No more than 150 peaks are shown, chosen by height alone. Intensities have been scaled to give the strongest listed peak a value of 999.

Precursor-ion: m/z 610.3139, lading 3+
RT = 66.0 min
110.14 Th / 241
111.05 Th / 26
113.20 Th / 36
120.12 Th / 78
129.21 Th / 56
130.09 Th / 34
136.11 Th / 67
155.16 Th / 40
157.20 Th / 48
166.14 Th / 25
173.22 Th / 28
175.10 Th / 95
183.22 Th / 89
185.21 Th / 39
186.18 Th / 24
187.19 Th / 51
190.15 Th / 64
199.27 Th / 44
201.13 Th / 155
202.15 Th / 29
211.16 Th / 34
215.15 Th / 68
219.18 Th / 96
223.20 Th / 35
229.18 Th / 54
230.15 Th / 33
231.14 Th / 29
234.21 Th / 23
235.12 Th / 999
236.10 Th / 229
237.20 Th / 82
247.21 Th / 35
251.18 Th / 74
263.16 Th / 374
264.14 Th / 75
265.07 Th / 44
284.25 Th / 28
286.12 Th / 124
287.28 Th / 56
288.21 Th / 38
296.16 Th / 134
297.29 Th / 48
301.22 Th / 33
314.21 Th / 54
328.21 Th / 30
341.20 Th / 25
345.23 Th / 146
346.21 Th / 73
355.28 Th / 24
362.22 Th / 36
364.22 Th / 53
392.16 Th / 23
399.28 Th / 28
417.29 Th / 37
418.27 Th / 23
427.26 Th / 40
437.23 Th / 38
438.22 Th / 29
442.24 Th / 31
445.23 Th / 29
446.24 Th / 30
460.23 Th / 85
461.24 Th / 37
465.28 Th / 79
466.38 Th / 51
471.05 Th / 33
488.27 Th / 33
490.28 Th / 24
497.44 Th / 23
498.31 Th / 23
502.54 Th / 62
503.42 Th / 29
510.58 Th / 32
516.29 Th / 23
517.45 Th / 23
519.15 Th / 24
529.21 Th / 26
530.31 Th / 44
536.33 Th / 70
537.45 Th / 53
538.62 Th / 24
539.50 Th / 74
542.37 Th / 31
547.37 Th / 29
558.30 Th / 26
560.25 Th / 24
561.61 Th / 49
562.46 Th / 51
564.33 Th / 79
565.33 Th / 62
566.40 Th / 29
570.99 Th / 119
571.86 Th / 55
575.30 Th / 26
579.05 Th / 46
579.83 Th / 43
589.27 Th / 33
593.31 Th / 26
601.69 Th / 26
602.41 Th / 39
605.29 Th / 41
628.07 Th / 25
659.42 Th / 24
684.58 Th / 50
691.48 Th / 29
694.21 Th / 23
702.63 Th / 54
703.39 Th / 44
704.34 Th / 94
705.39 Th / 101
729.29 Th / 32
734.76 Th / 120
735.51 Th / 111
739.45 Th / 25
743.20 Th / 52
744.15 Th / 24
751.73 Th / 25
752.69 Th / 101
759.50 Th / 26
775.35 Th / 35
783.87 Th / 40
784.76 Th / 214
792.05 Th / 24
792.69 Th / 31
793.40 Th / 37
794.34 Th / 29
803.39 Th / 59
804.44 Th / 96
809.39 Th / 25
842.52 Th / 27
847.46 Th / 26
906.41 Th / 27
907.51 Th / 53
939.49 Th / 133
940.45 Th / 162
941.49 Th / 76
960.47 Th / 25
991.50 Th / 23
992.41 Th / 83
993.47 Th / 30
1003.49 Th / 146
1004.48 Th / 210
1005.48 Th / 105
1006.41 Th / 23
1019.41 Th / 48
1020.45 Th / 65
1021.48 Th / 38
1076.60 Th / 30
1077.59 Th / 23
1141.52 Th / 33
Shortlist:
#1 M(diox)VVTLIHPIAM(ox)DDGLR (0.85)
Precursor mass error: -1.3 ppm | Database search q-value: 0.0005 | Measured neutral mass: 1827.920 Da | Order not fixed by the main ion series: M1-V2, T4-I6, A10-M11, G14-L15
Assigned peaks:
235.12  a2
263.16  b2
110.14  imm H
1003.49  y9
345.23  y3
734.76  y13^2+
570.99  y10^2+
705.39  y6-17
175.10  y1
704.34  y6-18
460.23  y4
793.40  y7
362.22  b3
906.41  y8
575.30  y5

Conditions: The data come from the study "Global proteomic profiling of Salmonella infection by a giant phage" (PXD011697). The digestion used trypsin. Spectrometer: Orbitrap Fusion Lumos. Fragment masses are of low resolution, good to about 0.5 m/z.